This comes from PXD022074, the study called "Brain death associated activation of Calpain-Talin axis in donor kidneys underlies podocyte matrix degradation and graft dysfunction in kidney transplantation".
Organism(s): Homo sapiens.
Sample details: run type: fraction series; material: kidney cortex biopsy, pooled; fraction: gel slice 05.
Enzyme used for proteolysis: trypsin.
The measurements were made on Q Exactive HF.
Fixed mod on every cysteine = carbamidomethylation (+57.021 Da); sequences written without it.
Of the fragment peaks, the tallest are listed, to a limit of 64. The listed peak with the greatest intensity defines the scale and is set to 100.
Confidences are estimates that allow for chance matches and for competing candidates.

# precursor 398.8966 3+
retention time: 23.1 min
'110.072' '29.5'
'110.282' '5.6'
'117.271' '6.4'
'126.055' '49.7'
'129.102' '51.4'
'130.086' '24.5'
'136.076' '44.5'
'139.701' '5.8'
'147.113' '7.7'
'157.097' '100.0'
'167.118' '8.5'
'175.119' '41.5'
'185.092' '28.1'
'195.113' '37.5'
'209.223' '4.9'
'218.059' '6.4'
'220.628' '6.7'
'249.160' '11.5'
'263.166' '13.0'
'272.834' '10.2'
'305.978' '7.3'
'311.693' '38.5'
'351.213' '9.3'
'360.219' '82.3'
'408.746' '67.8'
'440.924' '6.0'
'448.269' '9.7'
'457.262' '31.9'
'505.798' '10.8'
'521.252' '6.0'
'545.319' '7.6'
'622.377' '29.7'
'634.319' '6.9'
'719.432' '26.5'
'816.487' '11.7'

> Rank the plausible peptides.
* SPPPPPPPPRR - 99%

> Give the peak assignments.
y1 +R (175.119), y4^2 +PPR (263.166), y5 +P (622.377), y5^2 (311.693), y6 +P (719.432), y6^2 (360.219), y7 +P (816.487), y7^2 (408.746), y9^2 +PP (505.798), b2 +SP (185.092), a2 (157.097), internal PP-CO (167.118), internal PP (195.113), internal PPR (351.213), internal PPPR (448.269), internal PPPPR (545.319)

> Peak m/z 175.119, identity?
Ion: y1. m/z: 175.119. Corresponds to the last residue (R), charge 1+.

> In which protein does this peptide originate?
Sickle tail protein homolog (KIAA1217, Q5T5P2), residues 1044 to 1054.

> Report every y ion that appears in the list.
y1, y4, y5, y6, y7 and y9.